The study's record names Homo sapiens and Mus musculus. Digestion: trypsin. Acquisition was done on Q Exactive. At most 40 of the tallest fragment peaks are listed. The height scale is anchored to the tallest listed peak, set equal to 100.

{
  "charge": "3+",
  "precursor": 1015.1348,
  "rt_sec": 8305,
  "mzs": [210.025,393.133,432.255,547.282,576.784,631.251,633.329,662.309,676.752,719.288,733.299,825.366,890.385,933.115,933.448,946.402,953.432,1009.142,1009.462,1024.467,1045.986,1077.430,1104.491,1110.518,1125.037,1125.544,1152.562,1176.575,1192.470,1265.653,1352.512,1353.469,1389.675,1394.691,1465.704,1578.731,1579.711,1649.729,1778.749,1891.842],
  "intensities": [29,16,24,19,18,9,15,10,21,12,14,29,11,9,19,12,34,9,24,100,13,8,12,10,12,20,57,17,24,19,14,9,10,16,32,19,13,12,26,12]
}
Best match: MDNSRDLNMDC(cam)IIAEIKAQYDDVASR (0.99)
PTMs: carbamidomethylation on C11
Theoretical neutral mass: 3042.3845 Da
Share of listed intensity explained: 69%
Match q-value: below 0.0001
Order taken from the database: M1-D2, N3-N8, I13-A14, V23-R26
Annotation: 432.255 y4; 547.282 y5; 576.784 y10++; 633.329 y11++; 662.309 y6; 676.752 b11++; 733.299 b12++; 825.366 y7; 933.115 y24+++; 933.448 y24+++ iso1; 946.402 b8; 953.432 y8; 1009.142 prec-H2O+++; 1009.462 prec-NH3+++; 1024.467 y9; 1045.986 b18++; 1077.430 b9; 1152.562 y10; 1192.470 b10; 1265.653 y11; 1352.512 b11; 1394.691 y12; 1778.749 b15; 1891.842 b16